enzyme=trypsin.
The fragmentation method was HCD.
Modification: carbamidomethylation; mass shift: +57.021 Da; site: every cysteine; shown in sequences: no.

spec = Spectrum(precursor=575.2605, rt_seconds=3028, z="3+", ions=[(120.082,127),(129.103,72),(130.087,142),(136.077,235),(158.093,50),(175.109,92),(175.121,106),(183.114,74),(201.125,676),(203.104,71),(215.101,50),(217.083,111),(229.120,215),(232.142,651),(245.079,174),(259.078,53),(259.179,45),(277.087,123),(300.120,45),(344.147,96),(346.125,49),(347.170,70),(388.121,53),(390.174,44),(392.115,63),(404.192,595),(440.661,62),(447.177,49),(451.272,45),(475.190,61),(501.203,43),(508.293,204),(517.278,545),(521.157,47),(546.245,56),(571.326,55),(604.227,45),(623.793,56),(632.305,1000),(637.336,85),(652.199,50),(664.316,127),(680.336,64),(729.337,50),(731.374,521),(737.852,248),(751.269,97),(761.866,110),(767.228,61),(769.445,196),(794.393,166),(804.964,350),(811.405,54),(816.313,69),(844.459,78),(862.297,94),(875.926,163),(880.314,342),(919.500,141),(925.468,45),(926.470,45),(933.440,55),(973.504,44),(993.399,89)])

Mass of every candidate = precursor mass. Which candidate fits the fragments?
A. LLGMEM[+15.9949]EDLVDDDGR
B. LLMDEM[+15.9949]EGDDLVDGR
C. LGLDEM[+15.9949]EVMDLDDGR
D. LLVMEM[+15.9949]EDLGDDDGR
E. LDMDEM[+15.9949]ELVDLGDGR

Best fit: E

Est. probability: 95%
Peaks accounted for: 175.121 [y(1)]; 232.142 [y(2)]; 347.170 [y(3)]; 404.192 [y(4)]; 517.278 [y(5)]; 632.305 [y(6)]; 731.374 [y(7)]; 844.459 [y(8)]; 973.504 [y(9)]; 229.120 [b(2)]; 475.190 [b(4)]; 604.227 [b(5)]; 751.269 [b(6)]; 880.314 [b(7)]; 993.399 [b(8)]; 158.093 [y(1)-17]; 816.313 [b(7)-64]; 862.297 [b(7)-18]; 201.125 [a(2)]; 217.083 [int DE-28]; 245.079 [int DE]; 259.078 [int EM[+15.9949]-18]; 277.087 [int EM[+15.9949]]; 390.174 [int M[+15.9949]EL]; 392.115 [int DEM[+15.9949]]; 521.157 [int DEM[+15.9949]E]